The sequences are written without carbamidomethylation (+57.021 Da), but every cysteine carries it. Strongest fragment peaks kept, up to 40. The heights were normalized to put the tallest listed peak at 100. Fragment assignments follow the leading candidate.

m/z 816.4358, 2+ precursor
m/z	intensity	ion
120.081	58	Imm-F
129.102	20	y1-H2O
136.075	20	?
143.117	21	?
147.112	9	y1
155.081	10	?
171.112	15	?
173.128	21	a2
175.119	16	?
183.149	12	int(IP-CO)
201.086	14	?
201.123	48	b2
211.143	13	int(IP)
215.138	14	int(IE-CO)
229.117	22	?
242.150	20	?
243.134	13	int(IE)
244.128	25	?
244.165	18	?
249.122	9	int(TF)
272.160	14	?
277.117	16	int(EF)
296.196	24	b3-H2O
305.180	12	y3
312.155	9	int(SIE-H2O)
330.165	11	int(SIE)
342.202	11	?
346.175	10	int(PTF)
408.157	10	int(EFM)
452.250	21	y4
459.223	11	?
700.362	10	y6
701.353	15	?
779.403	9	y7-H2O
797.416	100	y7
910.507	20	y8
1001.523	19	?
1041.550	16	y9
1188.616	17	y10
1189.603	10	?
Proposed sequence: LSIEFMIPTFFGTK via the M+1 peak
Assignment confidence: probable
Modified residues: none
Elemental formula: C79H119N15O20S
Calculated monoisotopic mass: 1629.8477 Da
Share of listed intensity explained: 66%

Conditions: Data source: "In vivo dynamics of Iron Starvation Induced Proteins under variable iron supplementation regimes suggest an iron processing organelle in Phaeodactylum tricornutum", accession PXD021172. The sample was taken from Phaeodactylum tricornutum. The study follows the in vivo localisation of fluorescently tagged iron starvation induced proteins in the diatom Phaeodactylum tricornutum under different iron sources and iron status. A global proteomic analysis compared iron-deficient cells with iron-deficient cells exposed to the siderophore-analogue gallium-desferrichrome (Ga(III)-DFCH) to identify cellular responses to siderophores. Experimental condition: material: cells. The enzyme used for digestion was trypsin. Instrument for these spectra: Q Exactive Plus.